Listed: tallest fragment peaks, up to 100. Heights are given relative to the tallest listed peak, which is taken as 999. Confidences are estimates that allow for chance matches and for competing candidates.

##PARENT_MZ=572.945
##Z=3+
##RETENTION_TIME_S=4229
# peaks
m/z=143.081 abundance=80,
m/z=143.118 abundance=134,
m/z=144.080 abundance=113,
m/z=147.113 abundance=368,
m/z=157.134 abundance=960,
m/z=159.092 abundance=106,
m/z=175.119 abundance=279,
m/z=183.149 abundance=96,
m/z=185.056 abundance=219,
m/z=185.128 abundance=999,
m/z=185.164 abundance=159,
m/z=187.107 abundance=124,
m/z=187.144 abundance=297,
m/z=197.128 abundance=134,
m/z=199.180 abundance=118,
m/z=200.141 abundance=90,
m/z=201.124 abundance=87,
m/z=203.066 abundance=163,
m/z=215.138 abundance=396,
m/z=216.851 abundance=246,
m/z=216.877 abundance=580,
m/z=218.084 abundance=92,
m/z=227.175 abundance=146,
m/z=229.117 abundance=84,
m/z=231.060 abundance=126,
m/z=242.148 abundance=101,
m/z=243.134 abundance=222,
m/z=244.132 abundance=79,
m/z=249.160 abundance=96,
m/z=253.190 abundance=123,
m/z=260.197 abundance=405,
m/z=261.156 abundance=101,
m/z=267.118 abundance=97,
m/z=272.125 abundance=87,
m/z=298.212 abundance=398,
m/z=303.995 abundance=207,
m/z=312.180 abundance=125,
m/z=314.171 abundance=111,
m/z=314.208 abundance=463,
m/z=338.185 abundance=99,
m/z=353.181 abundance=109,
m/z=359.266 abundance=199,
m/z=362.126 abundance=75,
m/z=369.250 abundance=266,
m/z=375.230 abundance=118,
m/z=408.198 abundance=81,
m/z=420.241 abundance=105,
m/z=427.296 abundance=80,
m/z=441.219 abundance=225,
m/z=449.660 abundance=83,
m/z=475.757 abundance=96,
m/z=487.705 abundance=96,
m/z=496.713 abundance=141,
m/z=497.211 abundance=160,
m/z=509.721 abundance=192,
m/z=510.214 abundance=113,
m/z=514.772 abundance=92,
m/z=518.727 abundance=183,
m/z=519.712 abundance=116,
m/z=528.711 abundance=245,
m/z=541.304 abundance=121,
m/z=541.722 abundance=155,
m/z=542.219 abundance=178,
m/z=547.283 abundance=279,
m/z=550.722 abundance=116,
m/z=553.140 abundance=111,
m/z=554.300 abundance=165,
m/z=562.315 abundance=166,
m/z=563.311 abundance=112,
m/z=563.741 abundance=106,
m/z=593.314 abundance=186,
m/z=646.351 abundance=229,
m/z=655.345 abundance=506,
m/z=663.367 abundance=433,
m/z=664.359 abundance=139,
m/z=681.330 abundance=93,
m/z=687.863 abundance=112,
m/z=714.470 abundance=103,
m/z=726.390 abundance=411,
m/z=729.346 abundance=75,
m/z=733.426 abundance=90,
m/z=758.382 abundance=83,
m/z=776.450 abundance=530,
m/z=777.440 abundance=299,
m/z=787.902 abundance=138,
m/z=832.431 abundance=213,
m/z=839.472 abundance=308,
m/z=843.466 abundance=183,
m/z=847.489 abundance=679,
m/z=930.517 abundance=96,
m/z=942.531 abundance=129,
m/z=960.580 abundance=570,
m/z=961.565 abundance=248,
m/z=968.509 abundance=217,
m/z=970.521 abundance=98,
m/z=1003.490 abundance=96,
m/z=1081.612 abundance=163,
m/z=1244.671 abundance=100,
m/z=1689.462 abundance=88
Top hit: DDNQYLELATLEHR, 99%
PTMs: none
Intensity explained: 16%
Cleavages seen: 11 of 13
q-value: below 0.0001
Protein: Mitochondrial potassium channel (CCDC51, Q5E9Q3)
Residues: 138-151
Observed mass: 1715.813 Da
Residues whose order the peaks leave open: N3-Q4
Identified fragments: 175.119 (y(1) +R), 312.180 (y(2) +H), 441.219 (y(3) +E), 554.300 (y(4) +L), 655.345 (y(5) +T), 726.390 (y(6) +A), 839.472 (y(7) +L), 420.241 (y(7)^2+), 968.509 (y(8) +E), 1081.612 (y(9) +L), 541.304 (y(9)^2+), 1244.671 (y(10) +Y), 231.060 (b(2) +DD), 475.757 (y(8)-H2O^2+), 203.066 (a(2))
Looks chimeric with: AILALTSTLNK, charge 2, m/z 572.85; its peaks: 147.113 (y(1)), 185.128 (b(2)), 261.156 (y(2)), 298.212 (b(3)), 369.250 (b(4)), 663.367 (y(6)), 776.450 (y(7)), 847.489 (y(8))

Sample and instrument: The sample derives from Bos taurus. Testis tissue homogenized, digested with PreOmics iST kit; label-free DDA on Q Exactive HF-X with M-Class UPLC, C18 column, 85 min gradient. Sample conditions: material: testes parenchyma. The enzyme used for digestion was trypsin. The fragmentation method was HCD.